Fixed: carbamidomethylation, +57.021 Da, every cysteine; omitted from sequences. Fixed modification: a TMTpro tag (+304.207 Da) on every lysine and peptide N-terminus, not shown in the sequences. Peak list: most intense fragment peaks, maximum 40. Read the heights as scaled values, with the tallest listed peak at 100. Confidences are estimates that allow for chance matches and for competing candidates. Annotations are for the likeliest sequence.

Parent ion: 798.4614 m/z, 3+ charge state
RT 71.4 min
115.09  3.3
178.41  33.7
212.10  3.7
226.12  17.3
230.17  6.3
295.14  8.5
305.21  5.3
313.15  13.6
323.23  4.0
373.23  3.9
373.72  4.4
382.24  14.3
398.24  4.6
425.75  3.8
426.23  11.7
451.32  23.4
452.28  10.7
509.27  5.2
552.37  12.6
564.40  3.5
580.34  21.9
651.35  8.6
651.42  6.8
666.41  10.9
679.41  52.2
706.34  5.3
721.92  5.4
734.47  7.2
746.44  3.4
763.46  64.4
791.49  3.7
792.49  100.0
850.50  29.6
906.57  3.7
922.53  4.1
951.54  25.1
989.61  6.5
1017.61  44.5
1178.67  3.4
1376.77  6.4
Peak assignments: 212.10 (internal PN), 226.12 (internal PQ), 295.14 (internal PTN-H2O), 305.21 (cleaved tag), 313.15 (internal PTN), 373.23 (y4-H2O++), 373.72 (y4-NH3++), 382.24 (y4++), 425.75 (y5++), 426.23 (internal PTNL), 451.32 (y1+), 452.28 (b1+), 552.37 (y2+), 580.34 (b2+), 651.35 (internal PQPTNL), 651.42 (a3+), 666.41 (y3+), 679.41 (b3+), 746.44 (y4-NH3+), 763.46 (y4+), 792.49 (b4+), 850.50 (y5+), 951.54 (y6+), 989.61 (a6+), 1017.61 (b6+), 1178.67 (y8+), 1376.77 (y10+)
Sequences that fit:
1) FQVLPQPTNLTSPNTK, secure, 99%
Modified residues: only the fixed ones
Chemical formula: C96[13C]14H179N23[15N]4O31
Precursor mass error: +0.5 ppm
Backbone bonds with an ion: 12 of 15
Protein: Protein PMS2CL (PMS2CL, Q68D20)
Protein positions: 176-191
Taxon: Homo sapiens
Measured neutral mass: 2392.362 Da
Stretches of unproven order: P5-Q6, P7-T8, N9-L10

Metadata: The material is from Homo sapiens. Conditions of this sample: strain: HCT116; material: cell lysate; extract: soluble fraction after 48-58 °C heat gradient; multiplexed treatments: water control, O-acetyl-ADP-ribose, ADP-ribose, nicotinamide, NAD, AMP (1 mM each). Protease: trypsin. Spectra were acquired by HCD fragmentation; the instrument was Orbitrap Fusion Lumos.